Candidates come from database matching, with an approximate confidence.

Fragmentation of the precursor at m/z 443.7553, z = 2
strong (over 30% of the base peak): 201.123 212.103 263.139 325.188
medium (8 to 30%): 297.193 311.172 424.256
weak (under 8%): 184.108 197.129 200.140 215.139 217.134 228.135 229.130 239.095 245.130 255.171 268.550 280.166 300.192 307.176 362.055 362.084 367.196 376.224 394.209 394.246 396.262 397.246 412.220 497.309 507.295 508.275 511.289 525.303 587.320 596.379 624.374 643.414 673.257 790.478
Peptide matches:
1) SLVPNIPF [99%]
Mods: none | Chemical formula: C43H67N9O11 | Calculated mass: 885.4960 Da | Backbone bonds with an ion: 5 of 7 | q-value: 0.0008 | Measured neutral mass: 885.496 Da | Residues the ladder does not order: S1-L2, P7-F8
What each peak is: b2 = 201.123, y2-H2O = 245.130, y2 = 263.139, b3 = 300.192, VPN internal = 311.172, PNI internal = 325.188, y3 = 376.224, b4 = 397.246, LVPN internal = 424.256, b5 = 511.289, y5 = 587.320, a6 = 596.379, b6 = 624.374

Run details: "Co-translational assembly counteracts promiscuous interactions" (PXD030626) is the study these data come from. Species of origin: Saccharomyces cerevisiae. The sample: material: affinity pull-down eluate. Protein cleavage by trypsin. Source instrument: Orbitrap Fusion Lumos. Note that fragments of known charge are reported as if singly charged.